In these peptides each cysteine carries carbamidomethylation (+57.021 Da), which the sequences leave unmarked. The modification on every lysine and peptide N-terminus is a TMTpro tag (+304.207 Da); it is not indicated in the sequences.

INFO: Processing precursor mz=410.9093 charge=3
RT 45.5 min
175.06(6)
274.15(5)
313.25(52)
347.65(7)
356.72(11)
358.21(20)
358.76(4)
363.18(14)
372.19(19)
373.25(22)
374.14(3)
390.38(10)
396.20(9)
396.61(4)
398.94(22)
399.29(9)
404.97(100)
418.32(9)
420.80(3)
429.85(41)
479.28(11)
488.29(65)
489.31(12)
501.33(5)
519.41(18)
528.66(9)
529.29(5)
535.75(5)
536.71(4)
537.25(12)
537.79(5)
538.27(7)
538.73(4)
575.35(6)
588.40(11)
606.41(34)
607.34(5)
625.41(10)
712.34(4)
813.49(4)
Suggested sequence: LTSHDVVR
ID confidence: very strong
Calculated mass: 1229.7053 Da | Mass error: +0.6 ppm | Bond coverage: 7 of 7 | Order not fixed by the main ion series: none
Peak identities:
175.06(6) <y1>
274.15(5) <y2>
313.25(52) <y5(2+)>
347.65(7) <unknown>
356.72(11) <y6(2+)>
358.21(20) <unknown>
358.76(4) <unknown>
363.18(14) <b4-H2O(2+)>
372.19(19) <b4(2+)>
373.25(22) <y3>
374.14(3) <y3 isotope>
390.38(10) <a1>
396.20(9) <unknown>
396.61(4) <unknown>
398.94(22) <unknown>
399.29(9) <unknown>
404.97(100) <p-H2O(3+)>
418.32(9) <b1>
420.80(3) <b5-H2O(2+)>
429.85(41) <b5(2+)>
479.28(11) <b6(2+)>
488.29(65) <y4>
489.31(12) <y4 isotope>
501.33(5) <b2-H2O>
519.41(18) <b2>
528.66(9) <b7(2+)>
529.29(5) <unknown>
535.75(5) <unknown>
536.71(4) <unknown>
537.25(12) <unknown>
537.79(5) <unknown>
538.27(7) <unknown>
538.73(4) <unknown>
575.35(6) <unknown>
588.40(11) <b3-H2O>
606.41(34) <b3>
607.34(5) <unknown>
625.41(10) <y5>
712.34(4) <y6>
813.49(4) <y7>

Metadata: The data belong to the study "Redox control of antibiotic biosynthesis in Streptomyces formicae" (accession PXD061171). The sample material stems from Streptomyces formicae. Conditions of this sample: material: whole-cell biomass; medium: SFM agar; time: 5 days growth. Protease used: trypsin. Mass spectrometer: Orbitrap Eclipse. Fragmentation method: CID. Fragments were measured at unit resolution, so match them within 0.5 m/z.